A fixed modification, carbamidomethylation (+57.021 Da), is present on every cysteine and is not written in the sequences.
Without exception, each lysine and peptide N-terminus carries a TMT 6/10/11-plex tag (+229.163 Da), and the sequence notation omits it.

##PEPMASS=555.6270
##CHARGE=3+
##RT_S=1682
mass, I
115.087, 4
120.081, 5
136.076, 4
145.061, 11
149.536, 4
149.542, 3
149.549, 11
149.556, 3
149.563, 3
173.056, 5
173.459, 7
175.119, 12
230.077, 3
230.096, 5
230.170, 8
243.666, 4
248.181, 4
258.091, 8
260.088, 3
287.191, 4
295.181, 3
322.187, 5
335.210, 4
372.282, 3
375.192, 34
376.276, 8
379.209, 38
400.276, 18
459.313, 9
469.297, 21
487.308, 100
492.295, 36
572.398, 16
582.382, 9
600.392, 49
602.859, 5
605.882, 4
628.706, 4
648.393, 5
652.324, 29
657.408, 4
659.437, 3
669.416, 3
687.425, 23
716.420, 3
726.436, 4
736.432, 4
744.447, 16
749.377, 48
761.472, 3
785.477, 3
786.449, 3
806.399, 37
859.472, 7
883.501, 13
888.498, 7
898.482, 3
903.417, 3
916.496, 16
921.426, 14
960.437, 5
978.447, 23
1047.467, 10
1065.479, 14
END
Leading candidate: GLSISGN(deam)GPCLGFR (confidence 99%)
Modifications: deamidation on N7 | Molecular formula: C69[13C]4H118N19[15N]O22S | Precursor mass error: +2.2 ppm | Share of listed intensity explained: 84% | Bond coverage: 13 of 13 | From protein: Long-chain-fatty-acid--CoA ligase 6 (ACSL6, Q9UKU0) | Species: Homo sapiens
Assignments: 120.081 imm F, 145.061 internal SG, 173.056 internal GN(deam), 175.119 y1, 230.077 internal GN(deam)G, 230.096 internal PC-CO, 230.170 cleaved tag, 258.091 internal PC, 260.088 internal SGN(deam), 287.191 b1, 322.187 y2, 372.282 a2, 375.192 y6^2, 379.209 y3, 400.276 b2, 459.313 a3, 469.297 b3-H2O, 487.308 b3, 492.295 y4, 572.398 a4, 582.382 b4-H2O, 600.392 b4, 652.324 y5, 669.416 b5-H2O, 687.425 b5, 726.436 b6-H2O, 744.447 b6, 749.377 y6, 806.399 y7, 859.472 b7, 888.498 a8, 898.482 b8-H2O, 916.496 b8, 921.426 y8, 978.447 y9, 1047.467 y10-H2O, 1065.479 y10

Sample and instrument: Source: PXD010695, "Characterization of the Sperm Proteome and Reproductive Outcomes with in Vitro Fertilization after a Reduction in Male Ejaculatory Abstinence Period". The analysed material came from Homo sapiens. The sample: material: sperm from semen; clinical group: normal. The proteins had been digested by trypsin. Acquired on Orbitrap Fusion with HCD.